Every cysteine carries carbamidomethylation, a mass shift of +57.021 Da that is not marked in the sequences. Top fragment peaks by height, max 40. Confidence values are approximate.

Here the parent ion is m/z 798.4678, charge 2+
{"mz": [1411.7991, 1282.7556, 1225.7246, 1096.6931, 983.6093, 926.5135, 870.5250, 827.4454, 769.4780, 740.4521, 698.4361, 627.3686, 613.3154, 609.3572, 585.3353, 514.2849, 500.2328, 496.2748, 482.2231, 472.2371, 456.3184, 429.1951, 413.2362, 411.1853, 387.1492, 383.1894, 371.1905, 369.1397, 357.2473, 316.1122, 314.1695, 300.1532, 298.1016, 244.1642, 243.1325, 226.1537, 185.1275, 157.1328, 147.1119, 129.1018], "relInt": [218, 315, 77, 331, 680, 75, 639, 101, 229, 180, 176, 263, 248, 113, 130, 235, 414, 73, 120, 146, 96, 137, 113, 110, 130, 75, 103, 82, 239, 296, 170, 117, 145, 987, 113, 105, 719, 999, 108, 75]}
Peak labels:
y1	147.1119
y2	244.1642
y3	357.2473
y4	456.3184
y6	698.4361
y7	769.4780
y8	870.5250
y9	983.6093
y10	1096.6931
y11	1225.7246
y12	1282.7556
y13	1411.7991
b2	185.1275
b3	314.1695
b4	371.1905
b5	500.2328
b6	613.3154
b8	827.4454
y1-H2O	129.1018
y2-H2O	226.1537
b5-H2O	482.2231
a2	157.1328
a5	472.2371
int. IE	243.1325
int. EGE-H2O	298.1016
int. IEG	300.1532
int. EGE	316.1122
int. GEIL	413.2362
int. IEGE	429.1951
Peptide candidates:
  AIEGEILTALEVIPK, 99%
Precursor mass error: +1.8 ppm
Share of listed intensity explained: 85%
Backbone bonds with an ion: 12 of 14
Organism: Marchantia polymorpha
Order taken from the database: A1-I2, L10-E11

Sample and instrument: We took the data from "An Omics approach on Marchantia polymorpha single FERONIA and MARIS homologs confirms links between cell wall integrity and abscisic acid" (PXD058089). Sample: Marchantia polymorpha. For digestion, trypsin was used. Fragmentation was carried out by HCD, with Q Exactive Plus as the instrument.